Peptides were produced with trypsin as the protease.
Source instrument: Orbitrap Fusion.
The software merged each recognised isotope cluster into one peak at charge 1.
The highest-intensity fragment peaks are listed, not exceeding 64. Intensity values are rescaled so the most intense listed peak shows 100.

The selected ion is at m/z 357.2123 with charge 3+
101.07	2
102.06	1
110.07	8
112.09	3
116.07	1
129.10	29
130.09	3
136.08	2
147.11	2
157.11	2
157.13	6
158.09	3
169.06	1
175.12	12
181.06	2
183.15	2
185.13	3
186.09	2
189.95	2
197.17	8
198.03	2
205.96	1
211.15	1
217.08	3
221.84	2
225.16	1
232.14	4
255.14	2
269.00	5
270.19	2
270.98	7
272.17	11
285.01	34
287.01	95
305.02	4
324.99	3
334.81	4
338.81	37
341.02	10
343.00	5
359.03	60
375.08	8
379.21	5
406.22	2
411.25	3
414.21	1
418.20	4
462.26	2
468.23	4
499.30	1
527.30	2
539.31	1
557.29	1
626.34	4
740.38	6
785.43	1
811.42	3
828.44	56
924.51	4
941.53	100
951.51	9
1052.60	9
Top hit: KLANSQRPR [almost certain, 99%]
Modified residues: none; Molecular formula: C44H80N18O13; Theoretical neutral mass: 1068.6152 Da; Mass error: -0.1 ppm; Explained intensity: 36%; Bond coverage: 5 of 8; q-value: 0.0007; Observed mass: 1068.615 Da; Order not shown by the fragments: N4-R7
Annotated peaks: 101.07 = Imm-Q, 112.09 = Imm-R-NH3, 157.11 = y1-H2O, 158.09 = y1-NH3, 175.12 = y1, 225.16 = b2-NH3, 255.14 = y2-NH3, 272.17 = y2, 379.21 = y6 2+, 406.22 = y7-NH3 2+, 411.25 = y3-NH3, 462.26 = y8-H2O 2+, 539.31 = y4-NH3, 626.34 = y5-NH3, 740.38 = y6-NH3, 811.42 = y7-NH3, 828.44 = y7, 924.51 = y8-NH3, 941.53 = y8